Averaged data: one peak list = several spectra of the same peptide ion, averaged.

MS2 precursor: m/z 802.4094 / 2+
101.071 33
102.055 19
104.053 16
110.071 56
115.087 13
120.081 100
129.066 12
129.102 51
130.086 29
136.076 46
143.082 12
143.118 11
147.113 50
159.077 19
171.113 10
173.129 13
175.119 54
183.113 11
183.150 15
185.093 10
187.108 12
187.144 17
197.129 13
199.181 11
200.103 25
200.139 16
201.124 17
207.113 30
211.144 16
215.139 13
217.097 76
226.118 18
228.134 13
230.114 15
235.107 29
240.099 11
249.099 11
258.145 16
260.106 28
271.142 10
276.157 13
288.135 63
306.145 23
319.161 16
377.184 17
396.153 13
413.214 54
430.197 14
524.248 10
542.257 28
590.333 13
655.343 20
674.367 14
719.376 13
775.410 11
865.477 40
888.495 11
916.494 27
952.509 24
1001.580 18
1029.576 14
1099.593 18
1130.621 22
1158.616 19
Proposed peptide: FSAAQFSPLLEHEK, probability 99%
Chemical formula: C74H110N18O22; Calculated monoisotopic mass: 1602.8042 Da; Explained intensity: 64%; Protein match: Uncharacterized protein YciW (yciW, P76035); Protein positions: 333-346; Taxon: Escherichia coli; Order taken from the database: F1-S2, Q5-F6, P8-L9
Peaks accounted for: Q immonium (101.071), E immonium (102.055), H immonium (110.071), AA-CO internal (115.087), F immonium (120.081), y1-H2O (129.102), y1-NH3 (130.086), AA internal (143.082), y1 (147.113), SA internal (159.077), PL-CO internal (183.150), SP internal (185.093), AQ internal (200.103), a2 (207.113), PL internal (211.144), b2-H2O (217.097), SAA internal (230.114), b2 (235.107), y2-H2O (258.145), AAQ internal (271.142), y2 (276.157), b3-H2O (288.135), b3 (306.145), b4 (377.184), EHE internal (396.153), y3 (413.214), y4-H2O (524.248), y4 (542.257), PLLEH internal (590.333), y5 (655.343), PLLEHE internal (719.376), y7 (865.477), y8 (952.509)

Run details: The biological material was derived from Escherichia coli. MS/MS fragmentation: HCD.